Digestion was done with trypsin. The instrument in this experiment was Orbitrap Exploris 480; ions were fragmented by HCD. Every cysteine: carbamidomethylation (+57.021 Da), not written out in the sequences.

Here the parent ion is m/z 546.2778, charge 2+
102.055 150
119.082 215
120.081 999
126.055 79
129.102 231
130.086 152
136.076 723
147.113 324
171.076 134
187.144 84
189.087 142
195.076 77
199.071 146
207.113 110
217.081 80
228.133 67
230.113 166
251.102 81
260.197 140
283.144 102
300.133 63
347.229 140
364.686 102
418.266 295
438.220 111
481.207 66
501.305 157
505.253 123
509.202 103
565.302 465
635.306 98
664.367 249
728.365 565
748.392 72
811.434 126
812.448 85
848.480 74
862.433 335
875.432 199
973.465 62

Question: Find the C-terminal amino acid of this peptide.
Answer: Lysine, i.e. K.

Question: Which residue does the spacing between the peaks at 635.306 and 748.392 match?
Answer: A gap of 113.086 fits leucine or isoleucine (L/I), residue mass 113.084.

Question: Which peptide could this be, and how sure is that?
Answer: {"TQNLDEMLK": "very likely, 90%"}

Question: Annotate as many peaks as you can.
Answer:
102.055 Imm-E
129.102 y(1)-H2O
130.086 y(1)-NH3
147.113 y(1)
230.113 b(2)
260.197 y(2)
635.306 y(5)
748.392 y(6)
862.433 y(7)
973.465 y(8)-NH3
Probably mixed in: ESFYM[Oxidation]ASLK, charge 2, m/z 546.25; its peaks: b(2) 217.081, y(3) 347.229, y(4) 418.266, y(5) 565.302, y(6) 728.365, y(7) 875.432